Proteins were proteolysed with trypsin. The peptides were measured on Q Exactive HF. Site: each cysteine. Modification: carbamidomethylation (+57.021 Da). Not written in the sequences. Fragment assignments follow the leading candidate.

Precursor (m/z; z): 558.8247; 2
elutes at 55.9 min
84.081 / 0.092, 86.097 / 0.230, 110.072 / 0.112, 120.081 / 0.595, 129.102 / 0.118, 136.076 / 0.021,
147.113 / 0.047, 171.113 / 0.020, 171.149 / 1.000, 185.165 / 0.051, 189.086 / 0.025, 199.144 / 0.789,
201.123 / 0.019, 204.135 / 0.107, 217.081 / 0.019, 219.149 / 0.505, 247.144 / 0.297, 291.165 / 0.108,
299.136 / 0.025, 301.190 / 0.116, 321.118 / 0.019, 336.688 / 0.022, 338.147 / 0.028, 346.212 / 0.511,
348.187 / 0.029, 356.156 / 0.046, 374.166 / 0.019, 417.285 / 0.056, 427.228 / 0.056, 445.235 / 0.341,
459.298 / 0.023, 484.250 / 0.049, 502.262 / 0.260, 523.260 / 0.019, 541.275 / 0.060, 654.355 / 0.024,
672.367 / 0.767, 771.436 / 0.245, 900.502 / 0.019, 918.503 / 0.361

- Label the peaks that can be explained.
  147.113 = y1 +K; 204.135 = y2 +G; 291.165 = y3 +S; 348.187 = y4 +G; 445.235 = y5 +P; 502.262 = y6 +G; 672.367 = y8 +IG; 336.688 = y8^2; 771.436 = y9 +V; 918.503 = y10 +F; 199.144 = b2 +VV; 346.212 = b3 +F; 129.102 = y1-H2O; 427.228 = y5-H2O; 484.250 = y6-H2O; 541.275 = y7-H2O; 654.355 = y8-H2O; 900.502 = y10-H2O; 171.149 = a2; 171.113 = IG internal; 219.149 = VF-CO internal; 247.144 = VF internal; 299.136 = GPGS internal; 459.298 = VFVI internal; 84.081 = K-NH3 immonium; 86.097 = L/I immonium; 120.081 = F immonium

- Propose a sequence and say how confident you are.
  VVFVIGGPGSGK [99%]

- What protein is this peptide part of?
  adenylate kinase (DPMN_152544, A0A9D4FHM8), residues 25 to 36.